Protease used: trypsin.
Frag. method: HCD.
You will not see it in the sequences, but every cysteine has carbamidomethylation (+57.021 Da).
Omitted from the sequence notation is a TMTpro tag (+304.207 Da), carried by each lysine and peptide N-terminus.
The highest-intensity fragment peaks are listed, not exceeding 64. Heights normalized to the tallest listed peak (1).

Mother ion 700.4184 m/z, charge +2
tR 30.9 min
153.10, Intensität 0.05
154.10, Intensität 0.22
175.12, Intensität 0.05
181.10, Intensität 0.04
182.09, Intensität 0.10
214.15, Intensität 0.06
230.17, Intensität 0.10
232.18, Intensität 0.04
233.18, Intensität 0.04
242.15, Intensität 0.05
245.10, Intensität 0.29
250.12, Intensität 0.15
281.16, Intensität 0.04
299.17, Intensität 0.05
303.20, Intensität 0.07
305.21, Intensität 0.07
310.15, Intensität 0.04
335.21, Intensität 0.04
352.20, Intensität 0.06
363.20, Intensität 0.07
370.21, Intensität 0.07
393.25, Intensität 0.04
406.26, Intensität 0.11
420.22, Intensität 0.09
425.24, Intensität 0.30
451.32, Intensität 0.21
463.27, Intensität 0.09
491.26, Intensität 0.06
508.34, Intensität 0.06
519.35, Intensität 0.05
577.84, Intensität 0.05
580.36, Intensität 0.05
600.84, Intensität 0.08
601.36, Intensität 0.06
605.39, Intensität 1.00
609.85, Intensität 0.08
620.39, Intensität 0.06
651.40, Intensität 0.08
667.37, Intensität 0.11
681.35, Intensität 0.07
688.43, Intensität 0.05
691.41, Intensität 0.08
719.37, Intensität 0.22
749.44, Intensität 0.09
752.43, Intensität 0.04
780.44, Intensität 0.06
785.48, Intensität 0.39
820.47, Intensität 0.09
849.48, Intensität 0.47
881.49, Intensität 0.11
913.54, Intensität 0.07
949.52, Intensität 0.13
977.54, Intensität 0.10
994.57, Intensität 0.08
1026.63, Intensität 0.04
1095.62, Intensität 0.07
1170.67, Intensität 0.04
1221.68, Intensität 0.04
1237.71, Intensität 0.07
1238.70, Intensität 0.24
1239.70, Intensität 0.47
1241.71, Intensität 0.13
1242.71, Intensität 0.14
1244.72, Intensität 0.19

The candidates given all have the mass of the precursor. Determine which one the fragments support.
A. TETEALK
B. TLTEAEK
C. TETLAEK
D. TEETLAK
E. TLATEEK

TLTEAEK (B). The counts of b and y ions that match are 4 for A, 12 for B, 8 for C, 4 for D and 8 for E.

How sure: 99%
Peak labels: y1 +K at 451.32; y2 +E at 580.36; y3 +A at 651.40; y4 +E at 780.44; y5 +T at 881.49; y6 +L at 994.57; b1 +T at 406.26; b2 +L at 519.35; b3 +T at 620.39; b4 +E at 749.44; b5 +A at 820.47; b6 +E at 949.52; y6-NH3 at 977.54; parent-H2O++ at 691.41; tag ion at 305.21